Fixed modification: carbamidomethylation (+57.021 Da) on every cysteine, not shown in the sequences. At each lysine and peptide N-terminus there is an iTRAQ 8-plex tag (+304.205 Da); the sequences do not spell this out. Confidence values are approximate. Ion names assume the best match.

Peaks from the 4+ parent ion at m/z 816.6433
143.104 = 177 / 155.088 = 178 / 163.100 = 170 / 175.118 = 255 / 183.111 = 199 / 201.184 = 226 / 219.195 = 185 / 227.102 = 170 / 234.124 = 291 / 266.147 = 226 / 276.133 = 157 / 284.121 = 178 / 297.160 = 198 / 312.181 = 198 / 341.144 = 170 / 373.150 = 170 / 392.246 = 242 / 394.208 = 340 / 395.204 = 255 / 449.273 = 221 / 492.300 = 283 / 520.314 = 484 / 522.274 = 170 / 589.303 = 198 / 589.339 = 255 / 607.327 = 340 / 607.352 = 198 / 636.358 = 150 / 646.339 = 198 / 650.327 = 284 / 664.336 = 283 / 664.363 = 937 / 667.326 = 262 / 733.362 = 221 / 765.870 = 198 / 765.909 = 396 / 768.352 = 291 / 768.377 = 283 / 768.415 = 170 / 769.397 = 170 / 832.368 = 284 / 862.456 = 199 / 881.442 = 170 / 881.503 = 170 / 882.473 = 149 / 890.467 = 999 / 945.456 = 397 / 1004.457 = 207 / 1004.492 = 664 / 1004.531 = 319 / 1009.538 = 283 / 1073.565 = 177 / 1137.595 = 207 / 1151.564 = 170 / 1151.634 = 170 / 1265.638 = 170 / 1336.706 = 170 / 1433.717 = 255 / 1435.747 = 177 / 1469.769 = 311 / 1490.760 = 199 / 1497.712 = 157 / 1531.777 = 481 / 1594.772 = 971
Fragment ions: 175.118 [y1+ +R]; 312.181 [y2+ +H]; 832.368 [y7+]; 945.456 [y8+ +I]; 1497.712 [y13+]; 1594.772 [y14+ +P]; 392.246 [b1+ +S]; 449.273 [b2+ +G]; 607.327 [b4+ +AS]; 664.363 [b5+ +G]; 890.467 [b7+ +PE]; 1004.492 [b8+ +N]; 1151.564 [b9+ +F]; 667.326 [y6-CH4SO+]; 768.377 [y7-CH4SO+]; 1265.638 [y11-CH4SO+]; 1433.717 [y13-CH4SO+]; 646.339 [b5-H2O+]; 492.300 [a3+]; 636.358 [a5+]; 862.456 [a7+]; 341.144 [int PEN]; 394.208 [int PPAQ]; 650.327 [int PPAQQQ]
First choice: SGASGPENFQVGSM(ox)PPAQQQITSGQM(ox)HR [fairly confident, 90%]
PTMs: oxidation on M14 and oxidation on M26; Elemental formula: C128[13C]7H215N42[15N]O47S2; Monoisotopic mass: 3262.5402 Da; Intensity explained: 48%; Backbone bonds with an ion: 13 of 27; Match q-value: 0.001; Protein: Talin 1 (TLN1, A0ABI7X3Y4); Location: 455-482; Protein's organism: Felis catus; Observed mass: 3262.544 Da; Order taken from the database: A3-S4, P6-E7, Q10-M14, P16-Q20, T22-M26

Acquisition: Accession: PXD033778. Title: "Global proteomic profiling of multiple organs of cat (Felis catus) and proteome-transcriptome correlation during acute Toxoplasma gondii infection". Material from Felis catus was analysed. Experimental condition: time: 7 days post-infection. The protease here was trypsin. Which instrument? TripleTOF 5600.